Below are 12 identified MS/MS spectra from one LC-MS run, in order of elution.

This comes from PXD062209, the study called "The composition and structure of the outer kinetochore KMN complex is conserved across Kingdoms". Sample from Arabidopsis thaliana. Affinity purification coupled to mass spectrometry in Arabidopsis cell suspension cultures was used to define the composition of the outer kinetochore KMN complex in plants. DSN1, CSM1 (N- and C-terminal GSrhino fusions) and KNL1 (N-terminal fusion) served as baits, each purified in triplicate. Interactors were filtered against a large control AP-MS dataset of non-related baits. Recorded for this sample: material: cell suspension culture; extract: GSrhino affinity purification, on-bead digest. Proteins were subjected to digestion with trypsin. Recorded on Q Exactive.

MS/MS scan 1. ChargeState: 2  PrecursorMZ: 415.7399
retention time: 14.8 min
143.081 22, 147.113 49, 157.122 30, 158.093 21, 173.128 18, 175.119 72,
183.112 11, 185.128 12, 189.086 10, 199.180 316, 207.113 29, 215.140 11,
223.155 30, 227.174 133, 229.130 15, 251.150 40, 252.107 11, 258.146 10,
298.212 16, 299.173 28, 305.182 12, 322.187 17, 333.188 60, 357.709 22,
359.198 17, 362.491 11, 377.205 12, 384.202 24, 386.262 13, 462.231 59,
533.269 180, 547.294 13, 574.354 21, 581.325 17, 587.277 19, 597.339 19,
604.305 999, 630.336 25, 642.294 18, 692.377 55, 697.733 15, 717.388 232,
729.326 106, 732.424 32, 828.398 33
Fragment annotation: 143.081 (int AA), 158.093 (y1-NH3), 175.119 (y1), 185.128 (int LA), 199.180 (a2), 227.174 (b2), 229.130 (y2-NH3), 298.212 (b3), 333.188 (y3), 359.198 (y7^2), 462.231 (y4), 533.269 (y5), 587.277 (y6-NH3), 604.305 (y6), 717.388 (y7)
Candidates, best first:
1. ILAAESAR 99%
Chemical formula: C35H63N11O12 | Measured neutral mass: 829.465 Da

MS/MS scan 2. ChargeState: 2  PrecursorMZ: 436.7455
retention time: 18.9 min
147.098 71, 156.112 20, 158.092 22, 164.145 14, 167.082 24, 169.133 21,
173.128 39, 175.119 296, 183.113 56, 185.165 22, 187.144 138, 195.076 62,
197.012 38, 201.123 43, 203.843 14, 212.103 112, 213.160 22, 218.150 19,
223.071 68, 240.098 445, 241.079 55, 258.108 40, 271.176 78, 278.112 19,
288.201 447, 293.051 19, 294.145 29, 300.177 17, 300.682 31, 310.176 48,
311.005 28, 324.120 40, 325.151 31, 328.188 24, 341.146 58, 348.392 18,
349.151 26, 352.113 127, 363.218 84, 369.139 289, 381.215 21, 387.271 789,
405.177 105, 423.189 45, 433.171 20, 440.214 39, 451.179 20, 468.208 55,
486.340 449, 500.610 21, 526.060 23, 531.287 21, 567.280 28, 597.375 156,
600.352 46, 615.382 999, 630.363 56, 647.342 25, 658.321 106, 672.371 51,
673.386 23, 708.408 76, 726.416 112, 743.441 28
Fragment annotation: 158.092 (y1-NH3), 175.119 (y1), 185.165 (int VL-CO), 213.160 (int VL), 240.098 (b2-H2O), 241.079 (b2-NH3), 258.108 (b2), 271.176 (y2-NH3), 288.201 (y2), 310.176 (int EVV-H2O), 328.188 (int EVV), 363.218 (y6-H2O^2), 369.139 (b3-H2O), 387.271 (y3), 468.208 (b4-H2O), 486.340 (y4), 567.280 (b5-H2O), 597.375 (y5-H2O), 615.382 (y5), 726.416 (y6-NH3), 743.441 (y6)
Candidates, best first:
1. EQEVVLR 99%
Chemical formula: C37H65N11O13 | Measured neutral mass: 871.476 Da

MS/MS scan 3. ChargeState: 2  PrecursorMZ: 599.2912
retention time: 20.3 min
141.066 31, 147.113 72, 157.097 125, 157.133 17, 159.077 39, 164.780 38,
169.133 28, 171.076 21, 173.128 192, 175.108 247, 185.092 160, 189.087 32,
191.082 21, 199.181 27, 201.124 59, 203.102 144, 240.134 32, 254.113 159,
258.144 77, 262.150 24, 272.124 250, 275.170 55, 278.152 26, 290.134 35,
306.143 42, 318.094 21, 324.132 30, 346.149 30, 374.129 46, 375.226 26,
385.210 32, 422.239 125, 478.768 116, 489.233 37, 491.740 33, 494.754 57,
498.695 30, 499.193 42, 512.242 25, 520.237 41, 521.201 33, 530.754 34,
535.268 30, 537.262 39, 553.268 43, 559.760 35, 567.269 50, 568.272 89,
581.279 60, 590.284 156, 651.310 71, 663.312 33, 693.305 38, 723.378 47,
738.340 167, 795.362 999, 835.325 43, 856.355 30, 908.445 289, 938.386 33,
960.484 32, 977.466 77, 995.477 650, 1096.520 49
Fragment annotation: 147.113 (y1), 171.076 (int TS-H2O), 173.128 (int SL-CO), 175.108 (a2), 185.092 (b2-H2O), 189.087 (int TS), 201.124 (int SL), 203.102 (b2), 258.144 (y2-NH3), 272.124 (b3-H2O), 275.170 (y2), 290.134 (b3), 374.129 (int GSND), 385.210 (b4-H2O), 422.239 (y3), 489.233 (y9-H2O^2), 520.237 (y4-NH3), 537.262 (y4), 590.284 (parent-H2O^2), 651.310 (y5), 738.340 (y6), 795.362 (y7), 908.445 (y8), 977.466 (y9-H2O), 995.477 (y9), 1096.520 (y10)
Candidates, best first:
1. TTSLGSNDFQK 99%
Chemical formula: C50H80N14O20 | Measured neutral mass: 1196.568 Da

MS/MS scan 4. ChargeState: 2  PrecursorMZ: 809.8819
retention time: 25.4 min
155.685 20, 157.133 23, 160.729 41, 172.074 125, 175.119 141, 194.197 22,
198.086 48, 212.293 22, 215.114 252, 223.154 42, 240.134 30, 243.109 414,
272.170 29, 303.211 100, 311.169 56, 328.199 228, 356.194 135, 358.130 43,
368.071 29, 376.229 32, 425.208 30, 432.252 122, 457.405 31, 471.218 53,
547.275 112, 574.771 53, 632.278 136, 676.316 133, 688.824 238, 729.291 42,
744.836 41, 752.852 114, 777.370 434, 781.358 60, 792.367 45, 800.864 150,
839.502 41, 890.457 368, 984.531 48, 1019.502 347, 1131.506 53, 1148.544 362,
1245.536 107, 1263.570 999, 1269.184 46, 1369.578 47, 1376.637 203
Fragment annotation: 172.074 (b3), 175.119 (y1), 215.114 (a4), 243.109 (b4), 303.211 (y2), 356.194 (b5), 432.252 (y3), 471.218 (b6), 547.275 (y4), 574.771 (y9^2), 632.278 (y10^2), 676.316 (y5), 688.824 (y11^2), 729.291 (b8), 752.852 (y13^2), 777.370 (y6), 781.358 (y14^2), 800.864 (parent-H2O^2), 890.457 (y7), 1019.502 (y8), 1131.506 (y9-NH3), 1148.544 (y9), 1245.536 (y10-H2O), 1263.570 (y10), 1376.637 (y11)
Candidates, best first:
1. GGGAIDEELTEDEKR 99%
Chemical formula: C65H107N19O29 | Measured neutral mass: 1617.749 Da

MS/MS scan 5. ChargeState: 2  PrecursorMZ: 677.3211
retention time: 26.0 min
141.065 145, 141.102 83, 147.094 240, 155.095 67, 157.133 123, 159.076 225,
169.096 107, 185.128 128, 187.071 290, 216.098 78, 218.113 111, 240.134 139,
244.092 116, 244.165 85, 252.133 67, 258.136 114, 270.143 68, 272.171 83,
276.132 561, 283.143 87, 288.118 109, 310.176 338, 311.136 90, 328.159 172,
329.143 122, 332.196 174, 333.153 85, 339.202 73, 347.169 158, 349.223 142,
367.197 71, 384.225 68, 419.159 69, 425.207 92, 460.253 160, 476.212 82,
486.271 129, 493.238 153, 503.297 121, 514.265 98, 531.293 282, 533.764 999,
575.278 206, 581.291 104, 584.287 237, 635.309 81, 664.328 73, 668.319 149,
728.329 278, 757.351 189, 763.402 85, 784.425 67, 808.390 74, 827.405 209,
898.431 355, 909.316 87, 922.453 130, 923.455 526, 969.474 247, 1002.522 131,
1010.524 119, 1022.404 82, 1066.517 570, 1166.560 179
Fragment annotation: 141.102 (int PA-CO), 159.076 (a2), 169.096 (int PA), 187.071 (b2), 240.134 (int PAA), 252.133 (int TPA-H2O), 270.143 (int TPA), 288.118 (b3), 310.176 (y2), 339.202 (int PAAV), 419.159 (int M(+15.99)GVD), 425.207 (y3), 533.764 (y10^2), 575.278 (y11-H2O^2), 581.291 (y5), 584.287 (y11^2), 664.328 (y6-CH4SO), 668.319 (parent-H2O^2), 728.329 (y6), 763.402 (y7-CH4SO), 898.431 (y8), 969.474 (y9), 1002.522 (y10-CH4SO), 1066.517 (y10)
Candidates, best first:
1. GETPAAVM(+15.99)GVDYK 99%
Chemical formula: C58H92N14O21S | Measured neutral mass: 1352.628 Da

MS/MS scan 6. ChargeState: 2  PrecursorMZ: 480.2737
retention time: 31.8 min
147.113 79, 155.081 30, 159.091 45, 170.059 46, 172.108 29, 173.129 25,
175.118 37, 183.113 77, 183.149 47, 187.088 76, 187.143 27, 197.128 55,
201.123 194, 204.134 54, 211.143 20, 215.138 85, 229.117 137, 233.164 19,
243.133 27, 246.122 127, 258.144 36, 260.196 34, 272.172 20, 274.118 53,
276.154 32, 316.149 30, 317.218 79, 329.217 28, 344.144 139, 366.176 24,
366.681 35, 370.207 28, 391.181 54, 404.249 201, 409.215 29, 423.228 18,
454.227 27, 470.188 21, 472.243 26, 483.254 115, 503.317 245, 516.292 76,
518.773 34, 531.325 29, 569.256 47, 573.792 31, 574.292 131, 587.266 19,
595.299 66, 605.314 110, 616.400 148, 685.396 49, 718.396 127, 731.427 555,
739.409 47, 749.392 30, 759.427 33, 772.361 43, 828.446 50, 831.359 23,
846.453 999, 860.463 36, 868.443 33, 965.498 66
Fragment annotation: 147.113 (y1), 201.123 (a2), 229.117 (b2), 258.144 (int SGI), 260.196 (y2), 316.149 (a3), 317.218 (y3), 344.144 (b3), 404.249 (y4), 503.317 (y5), 616.400 (y6), 731.427 (y7), 828.446 (y8-H2O), 846.453 (y8)
Candidates, best first:
1. IDDIVSGIK 99%
Chemical formula: C42H74N10O15 | Measured neutral mass: 958.533 Da

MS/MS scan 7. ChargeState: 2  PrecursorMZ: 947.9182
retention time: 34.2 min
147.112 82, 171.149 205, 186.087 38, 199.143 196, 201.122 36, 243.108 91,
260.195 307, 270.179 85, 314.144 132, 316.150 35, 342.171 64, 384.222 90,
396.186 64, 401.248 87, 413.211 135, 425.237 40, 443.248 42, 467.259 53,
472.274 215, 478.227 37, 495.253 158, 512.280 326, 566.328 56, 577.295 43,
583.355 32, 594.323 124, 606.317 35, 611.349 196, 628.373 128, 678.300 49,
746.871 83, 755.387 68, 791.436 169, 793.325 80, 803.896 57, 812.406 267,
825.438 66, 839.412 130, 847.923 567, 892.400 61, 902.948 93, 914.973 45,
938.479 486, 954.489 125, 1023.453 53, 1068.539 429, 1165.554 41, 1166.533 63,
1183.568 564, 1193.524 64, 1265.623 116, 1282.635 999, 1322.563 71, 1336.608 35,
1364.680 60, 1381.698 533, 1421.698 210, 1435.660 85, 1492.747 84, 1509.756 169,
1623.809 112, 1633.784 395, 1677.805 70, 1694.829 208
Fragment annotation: 147.112 (y1), 201.122 (b2), 316.150 (b3), 678.300 (y7), 793.325 (y8), 892.400 (y9), 1193.524 (y12), 1322.563 (y13)
Candidates, best first:
1. SIDWAESDVVDGSGSENK 90%
Chemical formula: C78H119N21O34 | Measured neutral mass: 1893.822 Da

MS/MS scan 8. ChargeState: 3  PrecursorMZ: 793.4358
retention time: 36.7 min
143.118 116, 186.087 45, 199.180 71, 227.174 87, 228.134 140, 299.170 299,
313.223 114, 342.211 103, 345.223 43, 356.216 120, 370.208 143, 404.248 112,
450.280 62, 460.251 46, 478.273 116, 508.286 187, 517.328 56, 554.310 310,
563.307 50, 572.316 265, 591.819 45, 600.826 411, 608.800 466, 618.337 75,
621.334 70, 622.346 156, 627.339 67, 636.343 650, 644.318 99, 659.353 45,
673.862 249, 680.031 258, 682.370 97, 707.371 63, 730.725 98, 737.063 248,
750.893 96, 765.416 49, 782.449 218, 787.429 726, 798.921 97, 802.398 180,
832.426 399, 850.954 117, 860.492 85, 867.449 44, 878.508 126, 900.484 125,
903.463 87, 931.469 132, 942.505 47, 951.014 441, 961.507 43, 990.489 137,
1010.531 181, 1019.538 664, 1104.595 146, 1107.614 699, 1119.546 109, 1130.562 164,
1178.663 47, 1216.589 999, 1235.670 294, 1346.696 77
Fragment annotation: 143.118 (a2), 186.087 (int QG), 228.134 (b3), 404.248 (y4), 450.280 (a5), 478.273 (b5), 508.286 (b10^2), 517.328 (y5), 554.310 (y10^2), 563.307 (b11-H2O^2), 572.316 (b11^2), 591.819 (b12-H2O^2), 600.826 (b12^2), 618.337 (y12^2), 627.339 (b13-H2O^2), 636.343 (b13^2), 673.862 (y13-NH3^2), 682.370 (y13^2), 750.893 (y14^2), 765.416 (b8), 782.449 (y7), 787.429 (parent-H2O^3), 798.921 (b16^2), 850.954 (y16^2), 860.492 (b9-H2O), 867.449 (b17^2), 878.508 (b9), 900.484 (y17^2), 931.469 (b18^2), 942.505 (y18-NH3^2), 951.014 (y18^2), 1010.531 (y19-H2O^2), 1019.538 (y19^2), 1104.595 (y21^2), 1107.614 (y10), 1178.663 (y11), 1235.670 (y12), 1346.696 (y13-NH3)
Candidates, best first:
1. GIGIHTVSLHQGAPLDHQISGLK 99%
Chemical formula: C105H172N32O31 | Measured neutral mass: 2377.286 Da
Probably co-isolated: LANAPEGTPFQDLGR/2 at m/z 793.40, with 299.170 (b3), 345.223 (y3), 370.208 (b4), 460.251 (y4), 832.426 (y7), 1216.589 (y11)

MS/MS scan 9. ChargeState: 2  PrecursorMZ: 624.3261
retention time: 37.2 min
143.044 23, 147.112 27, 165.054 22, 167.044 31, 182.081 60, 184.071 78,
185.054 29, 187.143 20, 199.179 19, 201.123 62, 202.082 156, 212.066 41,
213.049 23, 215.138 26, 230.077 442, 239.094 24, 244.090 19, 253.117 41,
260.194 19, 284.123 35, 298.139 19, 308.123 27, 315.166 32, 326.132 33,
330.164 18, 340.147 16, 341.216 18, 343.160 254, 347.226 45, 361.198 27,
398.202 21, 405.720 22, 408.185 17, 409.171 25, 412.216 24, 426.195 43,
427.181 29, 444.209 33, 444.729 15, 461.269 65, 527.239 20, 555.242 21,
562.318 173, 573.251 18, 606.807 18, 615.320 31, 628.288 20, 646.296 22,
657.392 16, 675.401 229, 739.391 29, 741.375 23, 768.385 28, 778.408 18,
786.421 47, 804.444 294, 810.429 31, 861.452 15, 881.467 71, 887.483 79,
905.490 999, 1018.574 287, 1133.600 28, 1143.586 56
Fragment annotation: 147.112 (y1), 187.143 (int IT-CO), 201.123 (int SL), 202.082 (a2), 212.066 (b2-H2O), 213.049 (b2-NH3), 215.138 (int IT), 230.077 (b2), 260.194 (y2), 315.166 (a3), 326.132 (b3-NH3), 330.164 (int DIT), 343.160 (b3), 347.226 (y3), 426.195 (b4-H2O), 427.181 (b4-NH3), 444.209 (b4), 461.269 (y4), 555.242 (b5-H2O), 562.318 (y5), 573.251 (b5), 615.320 (parent-H2O^2), 657.392 (y6-H2O), 675.401 (y6), 804.444 (y7), 887.483 (y8-H2O), 905.490 (y8), 1018.574 (y9), 1133.600 (y10)
Candidates, best first:
1. NDITELTNSLK 99%
Chemical formula: C52H90N14O21 | Measured neutral mass: 1246.638 Da

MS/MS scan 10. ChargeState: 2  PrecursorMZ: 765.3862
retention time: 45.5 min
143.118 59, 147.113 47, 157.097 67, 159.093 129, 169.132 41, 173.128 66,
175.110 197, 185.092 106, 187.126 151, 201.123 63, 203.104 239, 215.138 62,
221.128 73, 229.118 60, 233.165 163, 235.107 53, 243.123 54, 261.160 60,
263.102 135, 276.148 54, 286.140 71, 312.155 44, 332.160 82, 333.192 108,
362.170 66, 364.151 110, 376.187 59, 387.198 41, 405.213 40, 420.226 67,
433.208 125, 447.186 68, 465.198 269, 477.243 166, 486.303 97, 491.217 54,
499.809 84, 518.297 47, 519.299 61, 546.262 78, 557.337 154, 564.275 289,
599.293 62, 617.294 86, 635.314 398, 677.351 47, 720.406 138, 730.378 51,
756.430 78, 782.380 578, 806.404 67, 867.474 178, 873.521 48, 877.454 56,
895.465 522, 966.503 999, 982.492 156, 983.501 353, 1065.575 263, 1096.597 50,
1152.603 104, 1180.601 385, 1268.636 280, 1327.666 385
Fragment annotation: 147.113 (y1), 159.093 (immonium W), 175.110 (a2), 185.092 (b2-H2O), 203.104 (b2), 233.165 (int LF-CO), 235.107 (int FD-CO), 261.160 (int LF), 263.102 (int FD), 286.140 (int DVA), 332.160 (b3-H2O), 333.192 (y2), 362.170 (int FDV), 364.151 (int TFD), 420.226 (y3), 433.208 (int FDVA), 447.186 (b4-H2O), 465.198 (b4), 477.243 (y4), 546.262 (b5-H2O), 564.275 (b5), 617.294 (b6-H2O), 635.314 (b6), 730.378 (b7-H2O), 782.380 (y7), 877.454 (b8-H2O), 895.465 (b8), 966.503 (b9), 1065.575 (y10), 1180.601 (y11), 1327.666 (y12)
Candidates, best first:
1. TTFDVALFASGSWK 99%
Chemical formula: C72H104N16O21 | Measured neutral mass: 1528.758 Da

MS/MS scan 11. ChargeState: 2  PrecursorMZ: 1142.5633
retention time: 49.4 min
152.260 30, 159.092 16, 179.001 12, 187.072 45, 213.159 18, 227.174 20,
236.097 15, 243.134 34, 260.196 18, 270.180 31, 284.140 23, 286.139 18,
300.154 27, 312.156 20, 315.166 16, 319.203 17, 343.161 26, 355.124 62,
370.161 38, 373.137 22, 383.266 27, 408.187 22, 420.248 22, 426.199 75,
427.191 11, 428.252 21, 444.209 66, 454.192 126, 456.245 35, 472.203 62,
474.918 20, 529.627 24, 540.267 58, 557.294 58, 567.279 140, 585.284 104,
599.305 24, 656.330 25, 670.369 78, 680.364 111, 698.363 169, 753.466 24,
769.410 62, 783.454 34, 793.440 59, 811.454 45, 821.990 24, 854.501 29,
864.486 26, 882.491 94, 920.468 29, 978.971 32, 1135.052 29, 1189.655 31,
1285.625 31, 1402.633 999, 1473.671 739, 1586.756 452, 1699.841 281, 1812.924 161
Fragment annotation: 159.092 (immonium W), 187.072 (b2), 213.159 (int VL), 227.174 (int LL), 270.180 (int GVL), 284.140 (int PW), 286.139 (int EGV), 343.161 (int GEGV), 355.124 (b4-H2O), 373.137 (b4), 383.266 (int GVLL), 420.248 (y4), 444.209 (a5), 454.192 (b5-H2O), 472.203 (b5), 557.294 (a6), 567.279 (b6-H2O), 585.284 (b6), 680.364 (b7-H2O), 793.440 (b8-H2O), 811.454 (b8), 854.501 (a9), 864.486 (b9-H2O), 882.491 (b9), 1402.633 (y11), 1473.671 (y12), 1586.756 (b14), 1699.841 (y14), 1812.924 (y15)
Candidates, best first:
1. EGEGVLLLAPWEEYFMSSVK 90%
Chemical formula: C106H158N22O32S | Measured neutral mass: 2283.112 Da

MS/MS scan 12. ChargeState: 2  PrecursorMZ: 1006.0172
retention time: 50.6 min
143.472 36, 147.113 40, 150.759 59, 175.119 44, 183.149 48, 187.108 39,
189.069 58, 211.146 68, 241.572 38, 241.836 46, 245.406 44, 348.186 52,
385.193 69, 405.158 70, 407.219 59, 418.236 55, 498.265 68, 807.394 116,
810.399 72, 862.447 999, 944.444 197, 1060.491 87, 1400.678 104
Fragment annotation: 147.113 (y1), 183.149 (int PL-CO), 189.069 (b2), 211.146 (int PL), 385.193 (b4), 498.265 (b5), 807.394 (y7), 862.447 (y15^2), 944.444 (y8), 1400.678 (y12)
Candidates, best first:
1. MGVPLLEDVLHSMEEAIK 90%
Chemical formula: C88H147N21O28S2 | Measured neutral mass: 2010.020 Da